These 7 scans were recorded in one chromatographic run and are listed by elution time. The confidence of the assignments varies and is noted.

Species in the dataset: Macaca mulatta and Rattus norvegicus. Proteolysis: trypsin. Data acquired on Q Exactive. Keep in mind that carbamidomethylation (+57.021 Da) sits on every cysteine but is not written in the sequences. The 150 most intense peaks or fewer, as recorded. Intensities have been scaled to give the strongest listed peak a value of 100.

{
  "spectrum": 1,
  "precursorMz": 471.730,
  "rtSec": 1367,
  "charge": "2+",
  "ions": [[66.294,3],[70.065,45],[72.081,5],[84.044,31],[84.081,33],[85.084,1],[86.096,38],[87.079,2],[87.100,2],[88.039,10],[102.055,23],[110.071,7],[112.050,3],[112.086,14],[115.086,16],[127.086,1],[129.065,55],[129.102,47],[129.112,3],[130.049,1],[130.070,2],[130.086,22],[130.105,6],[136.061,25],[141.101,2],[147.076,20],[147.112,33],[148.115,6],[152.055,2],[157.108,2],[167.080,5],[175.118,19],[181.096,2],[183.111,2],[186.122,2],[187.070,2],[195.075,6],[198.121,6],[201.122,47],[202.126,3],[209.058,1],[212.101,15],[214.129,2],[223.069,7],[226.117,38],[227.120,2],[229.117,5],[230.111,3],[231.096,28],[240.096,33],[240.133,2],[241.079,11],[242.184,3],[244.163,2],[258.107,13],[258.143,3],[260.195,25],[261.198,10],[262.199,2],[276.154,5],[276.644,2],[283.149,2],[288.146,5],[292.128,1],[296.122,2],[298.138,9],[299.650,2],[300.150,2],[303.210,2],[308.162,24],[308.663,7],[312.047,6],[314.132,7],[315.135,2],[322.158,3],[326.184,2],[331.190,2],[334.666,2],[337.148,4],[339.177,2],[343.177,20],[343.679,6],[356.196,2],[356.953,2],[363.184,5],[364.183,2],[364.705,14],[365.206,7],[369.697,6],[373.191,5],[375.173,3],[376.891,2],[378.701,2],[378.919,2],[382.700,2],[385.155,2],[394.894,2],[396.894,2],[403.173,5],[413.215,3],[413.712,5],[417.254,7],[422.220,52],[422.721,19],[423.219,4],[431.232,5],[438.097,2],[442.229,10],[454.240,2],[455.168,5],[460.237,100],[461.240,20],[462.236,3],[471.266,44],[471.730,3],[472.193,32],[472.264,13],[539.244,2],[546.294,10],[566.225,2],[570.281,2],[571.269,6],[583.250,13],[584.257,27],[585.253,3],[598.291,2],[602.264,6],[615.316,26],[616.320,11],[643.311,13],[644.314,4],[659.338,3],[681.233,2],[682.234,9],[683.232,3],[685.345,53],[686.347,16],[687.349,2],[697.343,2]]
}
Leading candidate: EQPQPSEK - 0.85; alternatively another sequence or form - 0.15
Explained peaks:
70.065: imm. P
84.044: imm. E-18
84.081: imm. K-17
85.084: imm. K-17 M+1
102.055: a1
129.102: y1-18
130.086: y1-17
147.112: y1
148.115: y1 M+1
230.111: a2
240.096: b2-18
241.079: b2-17
258.107: b2
258.143: y2-18
276.154: y2
296.122: internal PSE-18
314.132: internal PSE
315.135: internal PSE M+1
334.666: y6-17^2
337.148: b3-18
343.177: y6^2
343.679: y6^2 M+1
363.184: y3
442.229: y4-18
460.237: y4
461.240: y4 M+1
471.730: precursor^2
539.244: internal PQPSE
570.281: y5-18
571.269: y5-17
685.345: y6
686.347: y6 M+1
687.349: y6 M+2

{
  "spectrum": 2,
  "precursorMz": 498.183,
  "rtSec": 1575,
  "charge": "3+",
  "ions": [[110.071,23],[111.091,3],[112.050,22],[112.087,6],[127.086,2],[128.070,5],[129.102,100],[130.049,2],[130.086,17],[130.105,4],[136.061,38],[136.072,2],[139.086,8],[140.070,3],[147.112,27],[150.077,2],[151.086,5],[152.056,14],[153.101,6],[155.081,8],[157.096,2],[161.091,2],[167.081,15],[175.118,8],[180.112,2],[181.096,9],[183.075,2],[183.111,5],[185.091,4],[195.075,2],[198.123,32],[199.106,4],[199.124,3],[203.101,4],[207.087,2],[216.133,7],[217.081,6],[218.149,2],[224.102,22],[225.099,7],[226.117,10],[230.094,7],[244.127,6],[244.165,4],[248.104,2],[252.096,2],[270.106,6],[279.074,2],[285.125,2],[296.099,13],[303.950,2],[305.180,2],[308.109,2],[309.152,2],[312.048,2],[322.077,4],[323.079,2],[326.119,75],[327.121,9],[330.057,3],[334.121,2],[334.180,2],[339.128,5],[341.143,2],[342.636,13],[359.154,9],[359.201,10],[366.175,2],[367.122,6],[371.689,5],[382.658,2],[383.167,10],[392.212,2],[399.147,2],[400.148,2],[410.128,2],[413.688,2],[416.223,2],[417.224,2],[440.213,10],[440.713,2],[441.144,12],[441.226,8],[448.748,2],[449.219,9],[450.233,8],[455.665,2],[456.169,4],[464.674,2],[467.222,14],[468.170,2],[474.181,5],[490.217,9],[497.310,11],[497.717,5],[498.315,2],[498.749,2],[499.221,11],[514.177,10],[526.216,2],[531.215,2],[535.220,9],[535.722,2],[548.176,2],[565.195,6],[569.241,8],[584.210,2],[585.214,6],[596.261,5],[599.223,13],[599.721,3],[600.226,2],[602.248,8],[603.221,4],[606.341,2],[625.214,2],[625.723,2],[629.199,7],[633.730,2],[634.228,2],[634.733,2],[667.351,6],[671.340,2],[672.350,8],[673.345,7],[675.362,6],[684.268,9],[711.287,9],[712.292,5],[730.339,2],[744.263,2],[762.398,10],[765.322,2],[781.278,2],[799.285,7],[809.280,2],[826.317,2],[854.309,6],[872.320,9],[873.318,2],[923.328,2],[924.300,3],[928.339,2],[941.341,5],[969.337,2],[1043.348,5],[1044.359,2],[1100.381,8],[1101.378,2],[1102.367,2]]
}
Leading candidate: no peptide assigned

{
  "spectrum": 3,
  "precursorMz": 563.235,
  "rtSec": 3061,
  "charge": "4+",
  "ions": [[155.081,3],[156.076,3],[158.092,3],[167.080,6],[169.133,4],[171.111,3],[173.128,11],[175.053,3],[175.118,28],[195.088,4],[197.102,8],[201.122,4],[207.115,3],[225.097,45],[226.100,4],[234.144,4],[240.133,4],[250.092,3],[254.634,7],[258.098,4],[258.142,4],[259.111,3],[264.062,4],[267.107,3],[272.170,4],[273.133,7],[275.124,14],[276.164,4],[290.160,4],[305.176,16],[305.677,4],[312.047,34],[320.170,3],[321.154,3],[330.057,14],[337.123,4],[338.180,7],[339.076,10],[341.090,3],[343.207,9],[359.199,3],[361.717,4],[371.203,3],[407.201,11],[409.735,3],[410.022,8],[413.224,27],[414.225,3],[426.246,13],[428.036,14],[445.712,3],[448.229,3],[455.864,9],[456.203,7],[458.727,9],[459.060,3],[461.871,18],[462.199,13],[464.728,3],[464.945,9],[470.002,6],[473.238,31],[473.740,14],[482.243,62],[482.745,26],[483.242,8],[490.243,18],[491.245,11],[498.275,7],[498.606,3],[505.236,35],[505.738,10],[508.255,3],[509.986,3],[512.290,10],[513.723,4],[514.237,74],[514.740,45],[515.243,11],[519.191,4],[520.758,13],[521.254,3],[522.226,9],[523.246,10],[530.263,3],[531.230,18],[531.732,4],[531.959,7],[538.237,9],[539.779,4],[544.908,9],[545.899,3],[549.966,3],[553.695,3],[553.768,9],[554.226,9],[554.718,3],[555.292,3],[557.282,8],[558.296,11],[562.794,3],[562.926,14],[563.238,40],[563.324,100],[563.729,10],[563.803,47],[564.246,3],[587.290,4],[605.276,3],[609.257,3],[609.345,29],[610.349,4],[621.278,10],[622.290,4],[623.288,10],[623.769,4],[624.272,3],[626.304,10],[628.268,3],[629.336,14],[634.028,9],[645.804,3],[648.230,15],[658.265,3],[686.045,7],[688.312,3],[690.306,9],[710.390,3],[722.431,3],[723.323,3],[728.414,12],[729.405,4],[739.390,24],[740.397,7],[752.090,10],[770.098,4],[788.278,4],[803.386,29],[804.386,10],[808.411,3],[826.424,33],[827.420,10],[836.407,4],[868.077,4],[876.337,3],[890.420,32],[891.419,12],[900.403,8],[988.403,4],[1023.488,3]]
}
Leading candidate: DGPGDDRHS[Phospho]TKS[Phospho]DLPVHTR - 0.35; alternatively DGPGDDRHST[Phospho]KS[Phospho]DLPVHTR - 0.20; alternatively DGPGDDRHS[Phospho]T[Phospho]KSDLPVHTR - 0.15; alternatively another sequence or form - 0.30
Explained peaks under the best match:
158.092: y1-17
175.118: y1
207.115: y3^2
276.164: y2
305.176: y5^2
305.677: y5^2 M+1
361.717: y6^2
413.224: y3
414.225: y3 M+1
512.290: y4
563.238: precursor^4
609.345: y5
610.349: y5 M+1
722.431: y6

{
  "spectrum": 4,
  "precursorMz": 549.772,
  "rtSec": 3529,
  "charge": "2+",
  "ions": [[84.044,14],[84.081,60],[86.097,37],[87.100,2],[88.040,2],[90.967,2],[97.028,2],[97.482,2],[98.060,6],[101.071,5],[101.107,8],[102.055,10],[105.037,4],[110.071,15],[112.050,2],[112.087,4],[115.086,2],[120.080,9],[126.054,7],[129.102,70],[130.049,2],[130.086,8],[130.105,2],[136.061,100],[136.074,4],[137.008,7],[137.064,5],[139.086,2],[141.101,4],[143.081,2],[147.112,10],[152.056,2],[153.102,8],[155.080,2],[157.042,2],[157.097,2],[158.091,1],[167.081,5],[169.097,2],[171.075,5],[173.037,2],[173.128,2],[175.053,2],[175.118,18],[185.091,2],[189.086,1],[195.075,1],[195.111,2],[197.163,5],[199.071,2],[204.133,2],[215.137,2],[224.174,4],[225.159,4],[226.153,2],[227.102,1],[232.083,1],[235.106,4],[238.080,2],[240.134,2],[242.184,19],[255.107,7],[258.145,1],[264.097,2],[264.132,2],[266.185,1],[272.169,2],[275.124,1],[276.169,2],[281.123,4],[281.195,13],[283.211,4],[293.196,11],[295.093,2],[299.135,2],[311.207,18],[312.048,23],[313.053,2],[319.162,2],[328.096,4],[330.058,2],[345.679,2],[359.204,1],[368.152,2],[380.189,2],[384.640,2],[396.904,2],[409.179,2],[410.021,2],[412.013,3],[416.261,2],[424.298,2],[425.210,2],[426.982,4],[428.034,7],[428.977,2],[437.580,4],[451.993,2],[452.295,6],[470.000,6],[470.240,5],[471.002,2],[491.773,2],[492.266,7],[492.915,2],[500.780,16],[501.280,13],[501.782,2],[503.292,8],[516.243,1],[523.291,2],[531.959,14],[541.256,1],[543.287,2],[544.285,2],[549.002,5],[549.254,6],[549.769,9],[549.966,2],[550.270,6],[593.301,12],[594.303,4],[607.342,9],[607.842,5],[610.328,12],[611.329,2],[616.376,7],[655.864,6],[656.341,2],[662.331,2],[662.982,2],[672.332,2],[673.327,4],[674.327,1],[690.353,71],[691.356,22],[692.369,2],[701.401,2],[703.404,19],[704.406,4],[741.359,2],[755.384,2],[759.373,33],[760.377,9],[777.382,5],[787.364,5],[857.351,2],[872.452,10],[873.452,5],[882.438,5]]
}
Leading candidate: KIS[Phospho]PPSYAR - 0.85; alternatively another sequence or form - 0.15
Explained peaks:
84.081: imm. K-17
86.097: imm. L/I
87.100: imm. L/I M+1
101.107: a1
112.087: imm. R-17
136.074: imm. Y
158.091: y1-17
175.118: y1
224.174: b2-18
225.159: b2-17
242.184: b2
311.207: b3-98
345.679: y6^2
380.189: y7-98^2
409.179: b3
500.780: precursor-98^2
501.280: precursor-98^2 M+1
501.782: precursor-98^2 M+2
516.243: internal PPSYA
541.256: precursor-17^2
549.769: precursor^2
550.270: precursor^2 M+1
593.301: y5
594.303: y5 M+1
673.327: y6-17
674.327: y6-17 M+1
690.353: y6
691.356: y6 M+1
759.373: y7-98
760.377: y7-98 M+1
857.351: y7
872.452: y8-98
873.452: y8-98 M+1

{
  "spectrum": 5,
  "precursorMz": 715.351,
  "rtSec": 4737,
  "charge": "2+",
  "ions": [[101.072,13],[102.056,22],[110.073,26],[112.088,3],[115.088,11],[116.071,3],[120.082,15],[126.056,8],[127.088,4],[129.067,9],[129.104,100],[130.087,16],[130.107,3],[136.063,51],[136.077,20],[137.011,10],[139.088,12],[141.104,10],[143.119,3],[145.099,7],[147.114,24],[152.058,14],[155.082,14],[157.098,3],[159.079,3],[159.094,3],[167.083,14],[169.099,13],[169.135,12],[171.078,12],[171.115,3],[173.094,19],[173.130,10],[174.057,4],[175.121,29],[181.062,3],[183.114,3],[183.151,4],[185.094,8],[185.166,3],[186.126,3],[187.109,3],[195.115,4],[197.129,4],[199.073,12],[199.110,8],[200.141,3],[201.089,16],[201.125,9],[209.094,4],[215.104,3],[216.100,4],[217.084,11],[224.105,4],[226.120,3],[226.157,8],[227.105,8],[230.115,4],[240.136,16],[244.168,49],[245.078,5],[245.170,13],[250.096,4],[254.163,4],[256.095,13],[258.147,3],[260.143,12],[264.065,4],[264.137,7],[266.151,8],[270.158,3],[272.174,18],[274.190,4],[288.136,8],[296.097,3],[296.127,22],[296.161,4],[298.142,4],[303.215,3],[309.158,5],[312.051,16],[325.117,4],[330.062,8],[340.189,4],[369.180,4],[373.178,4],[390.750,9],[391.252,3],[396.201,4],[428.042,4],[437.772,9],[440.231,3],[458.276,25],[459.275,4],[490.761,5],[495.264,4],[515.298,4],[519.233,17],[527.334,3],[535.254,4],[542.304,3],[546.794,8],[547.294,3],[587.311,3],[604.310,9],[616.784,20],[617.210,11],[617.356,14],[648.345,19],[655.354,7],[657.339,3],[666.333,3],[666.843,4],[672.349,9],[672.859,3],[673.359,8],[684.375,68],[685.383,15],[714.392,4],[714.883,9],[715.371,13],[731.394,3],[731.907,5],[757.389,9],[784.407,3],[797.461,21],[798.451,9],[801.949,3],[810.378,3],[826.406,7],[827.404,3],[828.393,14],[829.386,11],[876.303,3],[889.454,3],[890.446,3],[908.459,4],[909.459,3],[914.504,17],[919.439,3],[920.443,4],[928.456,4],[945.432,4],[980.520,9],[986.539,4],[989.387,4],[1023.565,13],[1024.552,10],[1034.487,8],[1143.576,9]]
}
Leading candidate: unknown

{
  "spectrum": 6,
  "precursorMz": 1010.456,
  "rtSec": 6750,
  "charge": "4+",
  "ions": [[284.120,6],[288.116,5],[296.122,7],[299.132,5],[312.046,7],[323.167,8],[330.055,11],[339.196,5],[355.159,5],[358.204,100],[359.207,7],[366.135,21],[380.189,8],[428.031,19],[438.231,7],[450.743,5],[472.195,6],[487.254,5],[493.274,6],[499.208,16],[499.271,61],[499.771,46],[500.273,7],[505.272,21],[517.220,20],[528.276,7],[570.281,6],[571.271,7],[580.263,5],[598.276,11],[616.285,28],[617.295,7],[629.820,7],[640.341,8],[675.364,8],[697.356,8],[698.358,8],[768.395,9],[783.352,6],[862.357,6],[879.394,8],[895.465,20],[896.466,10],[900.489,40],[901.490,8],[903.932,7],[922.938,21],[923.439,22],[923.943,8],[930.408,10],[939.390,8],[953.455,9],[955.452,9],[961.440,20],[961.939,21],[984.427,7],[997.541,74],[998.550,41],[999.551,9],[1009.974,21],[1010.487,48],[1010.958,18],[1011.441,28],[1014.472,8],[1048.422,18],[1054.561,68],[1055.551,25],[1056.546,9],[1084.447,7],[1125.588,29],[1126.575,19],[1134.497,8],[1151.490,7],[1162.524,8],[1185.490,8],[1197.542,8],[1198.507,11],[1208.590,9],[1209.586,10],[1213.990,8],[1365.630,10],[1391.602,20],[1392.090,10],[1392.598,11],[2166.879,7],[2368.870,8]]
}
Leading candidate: none found

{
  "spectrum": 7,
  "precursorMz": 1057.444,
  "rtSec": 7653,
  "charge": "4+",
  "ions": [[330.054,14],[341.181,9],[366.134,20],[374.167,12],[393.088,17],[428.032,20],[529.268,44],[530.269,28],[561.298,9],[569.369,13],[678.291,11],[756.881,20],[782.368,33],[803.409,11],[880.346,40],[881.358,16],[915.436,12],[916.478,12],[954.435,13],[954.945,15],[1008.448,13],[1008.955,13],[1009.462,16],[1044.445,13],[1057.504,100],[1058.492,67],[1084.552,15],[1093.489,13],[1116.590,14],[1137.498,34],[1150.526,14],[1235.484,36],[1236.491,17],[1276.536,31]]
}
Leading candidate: unassigned